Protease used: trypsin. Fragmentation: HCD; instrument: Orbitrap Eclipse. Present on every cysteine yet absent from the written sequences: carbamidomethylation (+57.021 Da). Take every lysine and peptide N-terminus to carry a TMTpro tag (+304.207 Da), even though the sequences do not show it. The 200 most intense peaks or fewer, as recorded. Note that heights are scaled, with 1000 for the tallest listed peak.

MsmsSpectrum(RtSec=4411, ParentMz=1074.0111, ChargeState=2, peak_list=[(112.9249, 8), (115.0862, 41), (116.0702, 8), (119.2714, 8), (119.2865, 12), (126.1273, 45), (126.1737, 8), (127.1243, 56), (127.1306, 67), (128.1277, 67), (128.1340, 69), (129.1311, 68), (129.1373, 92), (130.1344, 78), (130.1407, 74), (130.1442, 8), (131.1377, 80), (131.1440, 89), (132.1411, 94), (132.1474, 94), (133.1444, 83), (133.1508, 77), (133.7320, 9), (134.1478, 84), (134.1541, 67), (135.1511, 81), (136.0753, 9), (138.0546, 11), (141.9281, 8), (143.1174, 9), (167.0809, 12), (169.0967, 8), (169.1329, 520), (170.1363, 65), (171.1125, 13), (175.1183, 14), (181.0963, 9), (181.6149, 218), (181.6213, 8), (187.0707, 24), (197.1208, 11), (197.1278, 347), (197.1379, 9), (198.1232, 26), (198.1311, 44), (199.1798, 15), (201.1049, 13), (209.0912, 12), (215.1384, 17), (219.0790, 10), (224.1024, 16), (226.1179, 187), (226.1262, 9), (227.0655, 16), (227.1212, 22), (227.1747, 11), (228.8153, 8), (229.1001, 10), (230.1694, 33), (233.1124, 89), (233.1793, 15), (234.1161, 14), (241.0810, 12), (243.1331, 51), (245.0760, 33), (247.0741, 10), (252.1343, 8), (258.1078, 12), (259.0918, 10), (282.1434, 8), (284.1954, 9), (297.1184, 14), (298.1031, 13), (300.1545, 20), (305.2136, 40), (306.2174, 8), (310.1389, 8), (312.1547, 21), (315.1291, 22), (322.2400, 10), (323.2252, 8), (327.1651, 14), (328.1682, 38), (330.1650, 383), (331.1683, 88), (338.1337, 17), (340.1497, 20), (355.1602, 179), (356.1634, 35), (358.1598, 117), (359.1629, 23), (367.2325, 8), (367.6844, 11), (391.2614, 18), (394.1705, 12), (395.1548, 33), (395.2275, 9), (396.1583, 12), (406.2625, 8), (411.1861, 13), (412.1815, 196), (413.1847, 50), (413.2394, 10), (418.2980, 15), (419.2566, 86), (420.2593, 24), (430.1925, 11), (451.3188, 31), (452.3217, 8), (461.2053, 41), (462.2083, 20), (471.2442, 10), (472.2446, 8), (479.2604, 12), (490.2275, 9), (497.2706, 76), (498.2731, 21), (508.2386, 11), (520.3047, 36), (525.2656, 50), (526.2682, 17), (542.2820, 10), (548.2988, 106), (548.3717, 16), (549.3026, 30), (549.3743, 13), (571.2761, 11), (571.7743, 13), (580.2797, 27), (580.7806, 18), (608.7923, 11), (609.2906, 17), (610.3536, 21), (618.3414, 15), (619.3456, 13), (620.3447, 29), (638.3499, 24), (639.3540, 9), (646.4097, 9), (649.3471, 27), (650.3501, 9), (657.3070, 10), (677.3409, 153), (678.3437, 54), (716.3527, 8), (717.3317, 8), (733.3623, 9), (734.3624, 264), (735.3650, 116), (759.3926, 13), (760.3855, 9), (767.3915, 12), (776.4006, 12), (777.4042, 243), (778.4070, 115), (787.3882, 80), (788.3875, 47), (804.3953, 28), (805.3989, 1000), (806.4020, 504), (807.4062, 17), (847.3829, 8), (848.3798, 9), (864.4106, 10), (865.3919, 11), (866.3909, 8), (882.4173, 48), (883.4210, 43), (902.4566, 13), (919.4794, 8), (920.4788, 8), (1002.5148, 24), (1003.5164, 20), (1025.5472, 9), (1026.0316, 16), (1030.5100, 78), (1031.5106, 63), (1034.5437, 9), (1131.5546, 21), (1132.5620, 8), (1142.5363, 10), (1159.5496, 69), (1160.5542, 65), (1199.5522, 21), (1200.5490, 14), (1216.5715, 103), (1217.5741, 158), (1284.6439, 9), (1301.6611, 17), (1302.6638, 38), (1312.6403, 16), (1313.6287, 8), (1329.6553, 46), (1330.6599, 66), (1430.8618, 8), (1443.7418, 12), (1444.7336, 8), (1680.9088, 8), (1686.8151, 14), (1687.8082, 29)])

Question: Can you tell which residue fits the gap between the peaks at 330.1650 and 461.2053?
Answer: The gap is 131.0403, which matches methionine (M), residue mass 131.0405.

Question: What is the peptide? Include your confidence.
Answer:
1. NEEGAPQEGILEDMPVD (confidence 99%)

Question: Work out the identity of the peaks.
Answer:
* 126.1273 = reporter ion
* 127.1243 = reporter ion
* 127.1306 = reporter ion
* 128.1277 = reporter ion
* 128.1340 = reporter ion
* 129.1311 = reporter ion
* 129.1373 = reporter ion
* 130.1344 = reporter ion
* 130.1407 = reporter ion
* 130.1442 = reporter ion
* 131.1377 = reporter ion
* 131.1440 = reporter ion
* 132.1411 = reporter ion
* 132.1474 = reporter ion
* 133.1444 = reporter ion
* 133.1508 = reporter ion
* 134.1478 = reporter ion
* 134.1541 = reporter ion
* 135.1511 = reporter ion
* 143.1174 = int GI-CO
* 169.0967 = int AP
* 169.1329 = int PV-CO
* 170.1363 = int PV-CO 13C
* 171.1125 = int GI
* 187.0707 = int EG
* 197.1278 = int PV
* 198.1232 = int PQ-CO
* 198.1311 = int PV 13C
* 199.1798 = int IL-CO
* 201.1049 = int MP-CO
* 215.1384 = int LE-CO
* 219.0790 = int DM-CO
* 226.1179 = int PQ
* 227.0655 = int ED-H2O
* 227.1212 = int PQ 13C
* 227.1747 = int IL
* 229.1001 = int MP
* 233.1124 = y2
* 234.1161 = y2 13C
* 241.0810 = int EE-H2O
* 243.1331 = int LE
* 245.0760 = int ED
* 247.0741 = int DM
* 258.1078 = int QE
* 259.0918 = int EE
* 282.1434 = int EGI-H2O
* 284.1954 = int GIL
* 297.1184 = int QEG-H2O
* 300.1545 = int EGI
* 305.2136 = whole tag
* 306.2174 = whole tag 13C
* 312.1547 = y3-H2O
* 315.1291 = int QEG
* 328.1682 = int MPV
* 330.1650 = y3
* 331.1683 = y3 13C
* 340.1497 = int LED-H2O
* 355.1602 = int PQE
* 356.1634 = int PQE 13C
* 358.1598 = int LED
* 359.1629 = int LED 13C
* 391.2614 = a1
* 412.1815 = int PQEG
* 413.1847 = int PQEG 13C
* 413.2394 = int EGIL
* 419.2566 = b1
* 420.2593 = b1 13C
* 461.2053 = y4
* 462.2083 = y4 13C
* 471.2442 = int ILED
* 520.3047 = a2
* 525.2656 = int PQEGI
* 526.2682 = int PQEGI 13C
* 548.2988 = b2
* 549.3026 = b2 13C
* 638.3499 = int PQEGIL
* 639.3540 = int PQEGIL 13C
* 649.3471 = a3
* 650.3501 = a3 13C
* 677.3409 = b3
* 678.3437 = b3 13C
* 716.3527 = b4-H2O
* 717.3317 = b4-NH3
* 734.3624 = b4
* 735.3650 = b4 13C
* 777.4042 = a5
* 778.4070 = a5 13C
* 787.3882 = b5-H2O
* 788.3875 = b5-H2O 13C
* 805.3989 = b5
* 806.4020 = b5 13C
* 807.4062 = b5 13C2
* 902.4566 = b6
* 1002.5148 = a7
* 1003.5164 = a7 13C
* 1030.5100 = b7
* 1031.5106 = b7 13C
* 1131.5546 = a8
* 1132.5620 = a8 13C
* 1142.5363 = b8-NH3
* 1159.5496 = b8
* 1160.5542 = b8 13C
* 1199.5522 = b9-NH3
* 1200.5490 = b9-NH3 13C
* 1216.5715 = b9
* 1301.6611 = a10
* 1312.6403 = b10-NH3
* 1329.6553 = b10
* 1330.6599 = b10 13C
* 1686.8151 = b13
* 1687.8082 = b13 13C

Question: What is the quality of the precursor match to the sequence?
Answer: The computed m/z is 1074.0103; the error is therefore +0.7 ppm.

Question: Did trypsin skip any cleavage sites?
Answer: Zero missed sites.

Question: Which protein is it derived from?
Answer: Alpha-synuclein (SNCA, P37840), residues 103 to 119.